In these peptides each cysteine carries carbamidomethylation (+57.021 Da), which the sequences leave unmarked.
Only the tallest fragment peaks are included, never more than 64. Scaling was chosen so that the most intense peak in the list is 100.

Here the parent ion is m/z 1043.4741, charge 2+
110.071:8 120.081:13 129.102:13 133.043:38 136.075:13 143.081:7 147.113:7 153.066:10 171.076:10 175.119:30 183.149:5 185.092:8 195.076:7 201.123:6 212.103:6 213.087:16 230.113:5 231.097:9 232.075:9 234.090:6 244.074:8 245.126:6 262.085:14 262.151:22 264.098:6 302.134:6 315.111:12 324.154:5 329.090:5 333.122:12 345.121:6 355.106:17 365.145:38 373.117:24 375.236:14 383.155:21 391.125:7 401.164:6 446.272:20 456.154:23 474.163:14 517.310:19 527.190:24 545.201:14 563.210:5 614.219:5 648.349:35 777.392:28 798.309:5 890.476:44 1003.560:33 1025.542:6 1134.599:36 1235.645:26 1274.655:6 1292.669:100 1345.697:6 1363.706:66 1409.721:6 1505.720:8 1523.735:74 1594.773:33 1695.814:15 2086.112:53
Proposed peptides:
- ETCTACAGTMILEMAALSR	99%
Modifications: only the fixed ones
Elemental formula: C83H144N24O30S4
Calculated monoisotopic mass: 2084.9363 Da
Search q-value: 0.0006
Observed mass: 2084.934 Da
Fragment ions: 175.119 (y1), 262.151 (y2), 375.236 (y3), 446.272 (y4), 517.310 (y5), 648.349 (y6), 777.392 (y7), 890.476 (y8), 1003.560 (y9), 1134.599 (y10), 1235.645 (y11), 1292.669 (y12), 1363.706 (y13), 1523.735 (y14), 1594.773 (y15), 1695.814 (y16), 231.097 (b2), 391.125 (b3), 563.210 (b5), 245.126 (y2-NH3), 1274.655 (y12-H2O), 1345.697 (y13-H2O), 1505.720 (y14-H2O), 213.087 (b2-H2O), 373.117 (b3-H2O), 474.163 (b4-H2O), 545.201 (b5-H2O), 143.081 (int(AA)), 201.123 (int(LS)), 212.103 (int(AGT-H2O)), 230.113 (int(AGT)), 232.075 (int(AC)), 234.090 (int(TC-CO)), 244.074 (int(TC-H2O)), 262.085 (int(TC)), 315.111 (int(CTA-H2O)), 333.122 (int(CTA)), 133.043 (imm C(cam))

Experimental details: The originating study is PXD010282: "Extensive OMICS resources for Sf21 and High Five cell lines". The study's record names Spodoptera frugiperda and Trichoplusia ni. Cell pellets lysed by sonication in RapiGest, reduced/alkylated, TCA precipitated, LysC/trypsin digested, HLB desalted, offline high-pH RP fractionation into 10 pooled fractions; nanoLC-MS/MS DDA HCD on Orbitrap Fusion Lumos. Conditions of this sample: strain: Sf21; material: cells; extract: tryptic peptides, high pH reversed-phase prefractionated; method: MaxQuant Andromeda peak list, HCD FTMS. Enzymatic digestion was performed using trypsin. The software merged each recognised isotope cluster into one peak at charge 1.